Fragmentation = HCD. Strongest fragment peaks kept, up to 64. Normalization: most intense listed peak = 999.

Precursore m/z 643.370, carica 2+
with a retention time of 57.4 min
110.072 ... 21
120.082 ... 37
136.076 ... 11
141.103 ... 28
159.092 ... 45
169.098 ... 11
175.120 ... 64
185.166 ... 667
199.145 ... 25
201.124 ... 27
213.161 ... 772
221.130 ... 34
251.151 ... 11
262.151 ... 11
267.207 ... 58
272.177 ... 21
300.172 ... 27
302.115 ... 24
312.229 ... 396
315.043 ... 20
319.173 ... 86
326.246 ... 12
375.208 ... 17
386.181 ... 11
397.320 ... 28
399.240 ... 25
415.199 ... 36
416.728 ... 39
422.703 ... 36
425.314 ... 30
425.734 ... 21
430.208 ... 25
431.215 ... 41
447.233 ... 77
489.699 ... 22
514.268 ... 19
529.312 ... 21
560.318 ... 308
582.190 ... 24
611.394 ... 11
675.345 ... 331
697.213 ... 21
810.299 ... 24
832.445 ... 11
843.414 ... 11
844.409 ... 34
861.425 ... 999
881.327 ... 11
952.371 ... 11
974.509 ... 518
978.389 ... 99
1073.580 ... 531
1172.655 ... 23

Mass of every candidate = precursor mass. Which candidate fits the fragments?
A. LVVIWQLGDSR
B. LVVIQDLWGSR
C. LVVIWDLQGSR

Answer: C

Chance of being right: 0.99
Explained peaks:
Imm-W	159.092
y1	175.120
a2	185.166
internal VV	199.145
b2	213.161
y2	262.151
internal IW-CO	272.177
internal IW	300.172
internal WD	302.115
b3	312.229
y3	319.173
a4	397.320
internal VIW	399.240
internal IWD	415.199
y7-NH3²⁺	422.703
b4	425.314
y4-NH3	430.208
y7²⁺	431.215
y4	447.233
internal VIWD	514.268
y5	560.318
b5	611.394
y6	675.345
y7-H2O	843.414
y7	861.425
y8	974.509
y9	1073.580
y10	1172.655